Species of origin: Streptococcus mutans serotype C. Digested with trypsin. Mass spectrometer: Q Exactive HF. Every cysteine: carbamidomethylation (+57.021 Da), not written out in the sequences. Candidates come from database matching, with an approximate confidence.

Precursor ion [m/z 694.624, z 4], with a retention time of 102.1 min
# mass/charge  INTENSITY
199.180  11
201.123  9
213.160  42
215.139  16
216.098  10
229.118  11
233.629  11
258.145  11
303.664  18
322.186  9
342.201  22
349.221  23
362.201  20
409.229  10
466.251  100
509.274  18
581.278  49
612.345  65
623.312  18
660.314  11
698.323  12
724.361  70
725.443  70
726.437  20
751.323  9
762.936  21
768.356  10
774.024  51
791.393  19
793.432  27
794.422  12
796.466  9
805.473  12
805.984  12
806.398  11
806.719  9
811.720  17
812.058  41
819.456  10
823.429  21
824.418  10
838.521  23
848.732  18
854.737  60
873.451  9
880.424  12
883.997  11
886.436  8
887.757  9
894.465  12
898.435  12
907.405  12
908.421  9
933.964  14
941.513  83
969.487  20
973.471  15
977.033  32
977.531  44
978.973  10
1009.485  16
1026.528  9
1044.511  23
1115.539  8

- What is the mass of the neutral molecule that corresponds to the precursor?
  2774.467 Da, found by subtracting 1.00728 from the m/z and multiplying the difference by 4.

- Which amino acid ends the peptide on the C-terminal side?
  Lysine, written K.

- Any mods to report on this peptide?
  No, there is none to report.

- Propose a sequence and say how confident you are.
  LLRNDLLASFRPQIEDAVTNFSQK
How sure: confident

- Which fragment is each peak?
  y3 at 362.201, y4 at 509.274, y5 at 623.312, y6 at 724.361, y7 at 823.429, y8 at 894.465, y9 at 1009.485, y16(2+) at 933.964, y17(2+) at 969.487, b5 at 612.345, b7 at 838.521, b13(2+) at 762.936, b15(2+) at 883.997, b16(2+) at 941.513, b17(2+) at 977.033, y2-NH3 at 258.145, y7-NH3 at 806.398, a2 at 199.180, internal DLL at 342.201, b17(2+)+i at 977.531
Likely co-fragmented peptide: ALHDNFSIKEGLMTTIHAYTGDQMVLDGPHR/5 at m/z 694.34, with b3 at 322.186, y3 at 409.229, y4 at 466.251, y5 at 581.278, b6 at 698.323, y7 at 793.432, b8 at 898.435, b9 at 1026.528